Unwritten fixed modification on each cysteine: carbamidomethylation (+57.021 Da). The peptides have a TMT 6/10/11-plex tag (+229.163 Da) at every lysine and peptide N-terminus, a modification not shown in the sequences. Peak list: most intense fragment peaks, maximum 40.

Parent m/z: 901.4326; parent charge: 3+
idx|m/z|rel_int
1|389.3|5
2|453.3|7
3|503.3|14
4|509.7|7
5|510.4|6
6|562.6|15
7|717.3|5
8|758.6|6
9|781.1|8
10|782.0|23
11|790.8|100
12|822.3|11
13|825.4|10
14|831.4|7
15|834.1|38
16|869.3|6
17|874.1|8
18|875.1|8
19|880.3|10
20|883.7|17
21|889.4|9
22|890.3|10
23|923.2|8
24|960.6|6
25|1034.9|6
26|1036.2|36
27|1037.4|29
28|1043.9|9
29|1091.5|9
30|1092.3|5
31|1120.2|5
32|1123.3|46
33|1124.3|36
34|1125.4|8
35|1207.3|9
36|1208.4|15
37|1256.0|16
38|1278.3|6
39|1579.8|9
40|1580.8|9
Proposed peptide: TCM(ox)IATISPGM(ox)ASCENTLNTLR
Assignment confidence: 0.99
Mods: oxidation on M3 and oxidation on M11 | Explained intensity: 75% | Backbone bonds with an ion: 13 of 21 | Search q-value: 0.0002 | From protein: Kinesin-like protein KIF2A (KIF2A, O00139) | Taxon: Homo sapiens | Residues whose order the peaks leave open: T1-A5, P9-M11, C14-E15, L21-R22
Fragment annotation: 389.3 (y3), 503.3 (y4), 717.3 (y6), 781.1 (y14-H2O 2+), 790.8 (y14 2+), 822.3 (b5), 831.4 (y7), 834.1 (y15 2+), 890.3 (y16 2+), 923.2 (b6), 1034.9 (b17-H2O 2+), 1036.2 (b7), 1037.4 (b7 isotope), 1043.9 (b17 2+), 1091.5 (b18-H2O 2+), 1120.2 (y9), 1123.3 (b8), 1124.3 (b8 isotope), 1207.3 (y10), 1208.4 (b20 2+), 1256.0 (b21-H2O 2+ or b21-NH3 2+), 1278.3 (y11), 1579.8 (y14), 1580.8 (y14 isotope)

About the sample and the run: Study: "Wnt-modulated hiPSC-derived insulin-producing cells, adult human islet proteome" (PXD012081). The analysed material came from Homo sapiens. Sample details: run type: fraction series; material: hiPSC-derived pancreatic endocrine cells and adult pancreatic islets (mixed in TMT pool); extract: basic pH reversed-phase peptide fraction. Proteolysis was carried out with trypsin. Data were collected with CID fragmentation on Orbitrap Fusion. MS2 resolution: low (0.5 m/z tolerance).